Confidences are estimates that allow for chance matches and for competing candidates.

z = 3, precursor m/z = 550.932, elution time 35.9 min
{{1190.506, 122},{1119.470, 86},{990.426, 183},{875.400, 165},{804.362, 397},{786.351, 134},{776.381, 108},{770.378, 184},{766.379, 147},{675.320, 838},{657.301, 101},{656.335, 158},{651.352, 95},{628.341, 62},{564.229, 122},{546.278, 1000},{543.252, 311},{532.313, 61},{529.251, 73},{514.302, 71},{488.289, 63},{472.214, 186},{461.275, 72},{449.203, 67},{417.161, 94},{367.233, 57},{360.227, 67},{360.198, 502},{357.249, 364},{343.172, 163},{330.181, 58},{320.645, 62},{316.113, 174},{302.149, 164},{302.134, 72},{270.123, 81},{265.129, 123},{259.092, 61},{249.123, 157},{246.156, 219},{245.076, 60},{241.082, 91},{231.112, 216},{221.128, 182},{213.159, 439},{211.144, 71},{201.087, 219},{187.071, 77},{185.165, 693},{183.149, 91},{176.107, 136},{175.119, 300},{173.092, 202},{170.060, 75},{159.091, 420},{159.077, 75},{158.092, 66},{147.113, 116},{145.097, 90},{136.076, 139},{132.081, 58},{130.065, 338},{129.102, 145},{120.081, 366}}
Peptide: IVFTAEDAEEWNAR, 0.99
Modified residues: none; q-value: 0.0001; Protein's organism: Roseburia intestinalis; Precursor neutral mass: 1649.774 Da; Order not shown by the fragments: I1-V2
Interpreted peaks:
y(4)+	546.278
y(5)+	675.320
a(2)+	185.165
y(3)+	360.198
b(2)+	213.159
immonium W	159.091
y(6)+	804.362
immonium F	120.081
y(1)+	175.119
internal AE	201.087
y(2)+	246.156
internal FT-H2O	231.112
internal TA	173.092
y(8)+	990.426
internal FT-CO	221.128
internal AED	316.113
y(7)+	875.400
y(3)-NH3+	343.172
internal FT	249.123
y(6)-H2O+	786.351
y(4)-NH3++	265.129
y(10)+	1190.506
b(7)+	776.381
internal TAED	417.161
internal EE-H2O	241.082
internal TA-CO	145.097
y(9)+	1119.470
internal DA	187.071
internal DA-CO	159.077
y(4)-NH3+	529.251
b(4)+	461.275
internal TAE	302.134
b(5)-H2O+	514.302
internal FTAE	449.203
b(3)+	360.227
y(1)-NH3+	158.092
b(5)+	532.313
internal EE	259.092
internal ED	245.076

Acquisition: Organism: Roseburia intestinalis L1-82. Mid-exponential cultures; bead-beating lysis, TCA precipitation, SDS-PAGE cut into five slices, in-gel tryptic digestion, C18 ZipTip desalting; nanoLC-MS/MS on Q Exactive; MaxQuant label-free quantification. Conditions of this sample: strain: L1-82; genome: PRJNA30005; medium: YCFA with 0.5% glucose; time: mid-exponential phase. Proteins were digested with trypsin. MS2 spectra: HCD, acquired on Q Exactive.